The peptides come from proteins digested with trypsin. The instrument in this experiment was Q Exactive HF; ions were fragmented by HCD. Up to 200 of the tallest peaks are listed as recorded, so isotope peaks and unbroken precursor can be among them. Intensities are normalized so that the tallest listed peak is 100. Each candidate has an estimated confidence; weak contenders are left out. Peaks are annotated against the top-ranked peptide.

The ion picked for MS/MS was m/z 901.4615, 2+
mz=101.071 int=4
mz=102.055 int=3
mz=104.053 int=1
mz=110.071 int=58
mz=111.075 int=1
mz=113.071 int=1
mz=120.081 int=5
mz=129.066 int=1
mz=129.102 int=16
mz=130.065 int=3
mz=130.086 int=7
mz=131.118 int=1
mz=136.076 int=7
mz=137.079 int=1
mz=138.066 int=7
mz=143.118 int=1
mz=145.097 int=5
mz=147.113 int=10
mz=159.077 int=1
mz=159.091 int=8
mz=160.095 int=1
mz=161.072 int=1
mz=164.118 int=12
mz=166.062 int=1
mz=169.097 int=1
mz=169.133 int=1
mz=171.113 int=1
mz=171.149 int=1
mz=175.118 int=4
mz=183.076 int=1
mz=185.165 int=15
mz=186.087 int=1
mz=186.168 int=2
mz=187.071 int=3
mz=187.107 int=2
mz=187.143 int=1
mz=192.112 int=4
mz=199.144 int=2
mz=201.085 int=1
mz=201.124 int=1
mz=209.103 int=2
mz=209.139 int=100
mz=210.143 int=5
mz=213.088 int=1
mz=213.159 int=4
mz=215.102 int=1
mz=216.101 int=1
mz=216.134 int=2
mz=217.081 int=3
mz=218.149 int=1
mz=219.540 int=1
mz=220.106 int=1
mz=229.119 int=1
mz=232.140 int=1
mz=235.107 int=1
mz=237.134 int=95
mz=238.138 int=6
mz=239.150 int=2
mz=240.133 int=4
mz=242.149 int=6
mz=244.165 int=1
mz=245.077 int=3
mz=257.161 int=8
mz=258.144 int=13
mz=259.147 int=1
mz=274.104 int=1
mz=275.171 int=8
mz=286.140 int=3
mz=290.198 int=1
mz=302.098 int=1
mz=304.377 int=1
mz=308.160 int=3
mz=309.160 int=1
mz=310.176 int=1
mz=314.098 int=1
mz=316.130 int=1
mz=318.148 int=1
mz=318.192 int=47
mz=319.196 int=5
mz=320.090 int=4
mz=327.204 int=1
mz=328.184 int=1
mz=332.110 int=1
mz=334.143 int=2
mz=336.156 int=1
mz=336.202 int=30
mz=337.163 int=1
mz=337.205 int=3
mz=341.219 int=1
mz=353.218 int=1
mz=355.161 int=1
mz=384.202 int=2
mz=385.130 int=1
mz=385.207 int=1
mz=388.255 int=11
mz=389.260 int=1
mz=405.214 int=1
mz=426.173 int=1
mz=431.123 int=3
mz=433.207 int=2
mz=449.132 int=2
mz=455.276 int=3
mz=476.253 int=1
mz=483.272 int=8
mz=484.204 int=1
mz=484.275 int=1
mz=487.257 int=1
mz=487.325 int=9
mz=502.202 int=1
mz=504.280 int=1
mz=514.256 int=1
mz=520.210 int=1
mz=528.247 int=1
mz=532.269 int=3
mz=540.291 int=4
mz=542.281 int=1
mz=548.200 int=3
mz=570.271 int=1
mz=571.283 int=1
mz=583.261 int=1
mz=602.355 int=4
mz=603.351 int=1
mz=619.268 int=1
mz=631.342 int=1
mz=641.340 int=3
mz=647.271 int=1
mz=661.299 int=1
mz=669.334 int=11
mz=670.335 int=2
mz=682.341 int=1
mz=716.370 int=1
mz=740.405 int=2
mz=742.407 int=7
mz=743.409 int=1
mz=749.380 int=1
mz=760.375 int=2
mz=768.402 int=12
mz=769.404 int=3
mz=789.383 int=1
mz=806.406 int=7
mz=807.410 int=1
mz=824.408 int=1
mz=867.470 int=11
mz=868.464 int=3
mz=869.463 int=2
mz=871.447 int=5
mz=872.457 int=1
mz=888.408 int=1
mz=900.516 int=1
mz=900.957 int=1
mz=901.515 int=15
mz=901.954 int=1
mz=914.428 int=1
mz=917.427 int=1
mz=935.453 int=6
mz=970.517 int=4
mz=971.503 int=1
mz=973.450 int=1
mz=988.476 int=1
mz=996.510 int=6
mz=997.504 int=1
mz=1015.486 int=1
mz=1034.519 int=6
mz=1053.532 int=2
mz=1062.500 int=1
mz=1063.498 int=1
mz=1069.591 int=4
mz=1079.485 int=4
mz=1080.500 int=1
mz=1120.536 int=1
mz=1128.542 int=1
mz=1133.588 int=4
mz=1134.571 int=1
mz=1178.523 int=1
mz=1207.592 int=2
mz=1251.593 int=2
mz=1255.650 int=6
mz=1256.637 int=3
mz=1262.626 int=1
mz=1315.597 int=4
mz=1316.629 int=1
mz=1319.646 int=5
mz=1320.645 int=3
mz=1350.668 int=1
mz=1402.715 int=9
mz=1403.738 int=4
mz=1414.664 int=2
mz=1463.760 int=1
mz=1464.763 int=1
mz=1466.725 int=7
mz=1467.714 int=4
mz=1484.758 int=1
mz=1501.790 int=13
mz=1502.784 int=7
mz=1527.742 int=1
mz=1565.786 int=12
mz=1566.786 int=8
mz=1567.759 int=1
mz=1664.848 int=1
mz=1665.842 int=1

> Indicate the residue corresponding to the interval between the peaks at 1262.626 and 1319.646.
Measured gap 57.020 versus residue mass 57.021: a match to glycine (G).

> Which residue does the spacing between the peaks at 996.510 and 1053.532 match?
Peak-to-peak difference 57.022; matches glycine (G), residue mass 57.021.

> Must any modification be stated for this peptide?
Yes, it bears oxidation on M11.

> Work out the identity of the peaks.
* 209.139 = a2+
* 237.134 = b2+
* 110.071 = imm. H
* 318.192 = b3-H2O+
* 336.202 = b3+
* 129.102 = y1-H2O+
* 185.165 = VL-CO internal
* 258.144 = y2-NH3+
* 1501.790 = y14-CH4SO+
* 768.402 = b7+
* 1565.786 = y14+
* 669.334 = b6+
* 388.255 = y3+
* 867.470 = b8+
* 147.113 = y1+
* 1402.715 = y13-CH4SO+
* 487.325 = y4+
* 275.171 = y2+
* 1566.786 = y14+ isotope
* 257.161 = y2-H2O+
* 483.272 = b4+
* 742.407 = y7-CH4SO+
* 1502.784 = y14-CH4SO+ isotope
* 1466.725 = y13+
* 806.406 = y7+
* 130.086 = y1-NH3+
* 996.510 = b9+
* 935.453 = y8+
* 1255.650 = y12-CH4SO+
* 238.138 = b2+ isotope
* 1034.519 = y9+
* 242.149 = LQ internal
* 871.447 = y8-CH4SO+
* 120.081 = imm. F
* 1319.646 = y12+
* 210.143 = a2+ isotope
* 319.196 = b3-H2O+ isotope
* 213.159 = VL internal
* 101.071 = imm. Q
* 320.090 = GM[Oxidation]D internal
* 970.517 = y9-CH4SO+
* 1315.597 = b12+
* 602.355 = y5+
* 1069.591 = y10-CH4SO+
* 1133.588 = y10+
* 540.291 = b5+
* 102.055 = imm. E
* 1320.645 = y12+ isotope
* 641.340 = a6+
* 455.276 = a4+
* 187.071 = GE internal
* 769.404 = b7+ isotope
* 337.205 = b3+ isotope
* 286.140 = GEV internal
* 433.207 = VFGE internal
* 670.335 = b6+ isotope
* 187.107 = DV-CO internal
* 199.144 = VV internal
* 740.405 = a7+
* 186.168 = VL-CO internal isotope
* 449.132 = EGM[Oxidation]D internal
* 1053.532 = b10+
* 869.463 = precursor-CH4SO++
* 1414.664 = b13+
* 1251.593 = b12-CH4SO+
* 484.275 = b4+ isotope
* 328.184 = EVV internal
* 1527.742 = b14+
* 159.077 = GE-CO internal
* 215.102 = DV internal
* 807.410 = y7+ isotope
* 1350.668 = b13-CH4SO+
* 310.176 = EVV-H2O internal
* 229.119 = EV internal
* 1463.760 = b14-CH4SO+
* 104.053 = imm. M
* 743.409 = y7-CH4SO+ isotope
* 259.147 = y2-NH3+ isotope
* 1664.848 = y15+
* 171.149 = VV-CO internal
* 385.207 = GEVV internal
* 1262.626 = y11+
* 872.457 = y8-CH4SO+ isotope
* 749.380 = y6+
* 341.219 = VLQ internal
* 1464.763 = b14-CH4SO+ isotope
* 789.383 = y7-NH3+
* 389.260 = y3+ isotope
* 201.124 = EV-CO internal
* 1665.842 = y15+ isotope
* 111.075 = imm. H isotope

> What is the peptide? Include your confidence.
  HVVFGEVVEGM[Oxidation]DVLQK (confidence 0.99)

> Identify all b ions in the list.
b2, b3, b4, b5, b6, b7, b8, b9, b10, b12, b13 and b14.

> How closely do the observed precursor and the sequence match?
With a calculated m/z of 901.4613, the error comes to +0.2 ppm.